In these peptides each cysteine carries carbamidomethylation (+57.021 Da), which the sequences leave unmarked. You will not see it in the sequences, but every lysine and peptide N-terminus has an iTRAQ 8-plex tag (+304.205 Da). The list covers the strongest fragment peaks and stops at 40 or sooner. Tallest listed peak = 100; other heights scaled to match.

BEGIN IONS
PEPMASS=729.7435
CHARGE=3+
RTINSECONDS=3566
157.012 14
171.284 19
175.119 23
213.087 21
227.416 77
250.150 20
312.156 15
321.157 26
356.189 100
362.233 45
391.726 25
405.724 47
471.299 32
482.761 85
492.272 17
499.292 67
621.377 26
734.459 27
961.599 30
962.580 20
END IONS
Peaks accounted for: 175.119 = y1+ | 621.377 = y5+ | 734.459 = y6+ | 362.233 = b1+ | 499.292 = b2+ | 250.150 = b2++ | 356.189 = b4++ | 405.724 = b5++ | 321.157 = y2-NH3+ | 482.761 = b7-H2O++ | 471.299 = a2+ | 213.087 = int PD | 312.156 = int PDV
Possible peptides:
1. GHPDVATMLNILALVYR	secure, 99%
PTMs: only the fixed ones
Calculated mass: 2186.2188 Da
Precursor mass error: -4.6 ppm
Share of listed intensity explained: 73%
Backbone bonds with an ion: 7 of 16
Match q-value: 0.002

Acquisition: The sample originates from Capra hircus. Conditions of this sample: strain: Anhui white goat; material: ovary; itraq mix: prepubertal and pubertal ovaries. For digestion, trypsin was used. Measured on Q Exactive HF.